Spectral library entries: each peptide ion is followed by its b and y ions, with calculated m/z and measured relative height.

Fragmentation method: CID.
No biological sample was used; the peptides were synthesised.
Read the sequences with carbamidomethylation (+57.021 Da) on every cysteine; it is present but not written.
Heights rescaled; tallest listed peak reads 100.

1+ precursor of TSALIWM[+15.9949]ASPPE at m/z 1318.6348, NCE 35
peak 977.476 100 b9
peak 890.444 20 b8
peak 833.350 18 y7
peak 819.407 13 b7
peak 1074.529 13 b10
peak 647.271 7 y6
peak 672.372 4 b6
peak 1130.555 4 y10
peak 1171.582 4 b11
peak 1059.518 3 y9
peak 946.434 1 y8

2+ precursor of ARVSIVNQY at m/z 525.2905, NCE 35
peak 626.398 100 b6
peak 434.754 81 b8^2
peak 424.183 47 y3
peak 868.500 39 b8
peak 740.441 30 b7
peak 310.140 18 y2
peak 182.081 14 y1
peak 414.246 14 b4
peak 370.724 10 b7^2
peak 228.146 6 b2
peak 822.436 6 y7
peak 327.214 4 b3
peak 636.335 4 y5
peak 723.367 4 y6
peak 313.703 3 b6^2
peak 527.330 2 b5
peak 489.772 1 y8^2

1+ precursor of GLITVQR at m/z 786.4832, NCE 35
peak 385.245 100 b4
peak 484.313 32 b5
peak 503.294 32 y4
peak 402.246 28 y3
peak 616.378 26 y5
peak 303.178 22 y2
peak 284.197 15 b3
peak 612.372 14 b6
peak 729.462 9 y6

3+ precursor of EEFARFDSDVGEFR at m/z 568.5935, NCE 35
peak 508.251 100 y4
peak 607.320 17 y5
peak 723.344 15 y12^2
peak 322.187 10 y2
peak 304.164 8 y5^2
peak 451.230 8 y3
peak 614.291 8 y10^2
peak 598.765 6 b10^2
peak 649.810 6 y11^2
peak 722.347 6 y6
peak 809.379 6 y7
peak 477.198 3 b4
peak 536.241 3 y9^2
peak 259.092 2 b2
peak 405.193 2 y7^2
peak 549.230 2 b9^2
peak 787.865 2 y13^2
peak 361.677 1 y6^2
peak 627.275 1 b11^2
peak 924.406 1 y8
peak 1097.453 1 b9

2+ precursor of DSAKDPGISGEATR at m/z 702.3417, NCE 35
peak 887.458 100 y9
peak 517.225 38 b5
peak 644.828 26 y13^2
peak 1002.485 25 y10
peak 620.300 15 y6
peak 402.198 10 b4
peak 501.746 8 y10^2
peak 565.794 8 y11^2
peak 671.299 8 b7
peak 276.167 7 y2
peak 1128.517 7 b12
peak 533.268 6 y5
peak 784.384 6 b8
peak 601.312 5 y12^2
peak 790.405 4 y8
peak 476.246 3 y4
peak 871.416 3 b9
peak 1057.480 3 b11
peak 347.204 2 y3
peak 444.233 2 y9^2
peak 464.722 2 b10^2
peak 733.384 2 y7
peak 1229.564 2 b13
peak 1130.580 1 y11

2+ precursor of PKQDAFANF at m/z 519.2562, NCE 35
peak 436.717 100 b8^2
peak 687.346 60 b6
peak 758.383 55 b7
peak 498.235 31 y4
peak 280.129 29 y2
peak 540.278 28 b5
peak 351.166 18 y3
peak 469.241 18 b4
peak 872.426 18 b8
peak 226.155 10 b2
peak 166.086 9 y1
peak 354.214 9 b3
peak 812.357 8 y7
peak 470.730 6 y8^2
peak 569.272 6 y5
peak 379.695 4 b7^2
peak 940.452 4 y8
peak 235.124 2 b4^2
peak 344.177 2 b6^2
peak 684.299 2 y6

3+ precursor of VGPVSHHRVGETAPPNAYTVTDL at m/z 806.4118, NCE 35
peak 1035.529 100 b20^2
peak 935.471 60 b18^2
peak 664.347 42 b13^2
peak 853.940 34 b17^2
peak 985.995 31 b19^2
peak 1090.542 24 y10
peak 1026.559 20 b10
peak 1143.567 17 b22^2
peak 1086.053 16 b21^2
peak 712.873 10 b14^2
peak 348.177 9 y3
peak 818.421 9 b16^2
peak 628.828 6 b12^2
peak 711.356 6 y6
peak 485.272 5 b9^2
peak 548.293 5 y5
peak 578.305 5 b11^2
peak 447.245 3 y4
peak 247.129 2 y2
peak 714.368 2 b7
peak 761.400 2 b15^2
peak 782.393 2 y7
peak 993.489 2 y9
peak 1161.579 1 y11
peak 1327.687 1 b13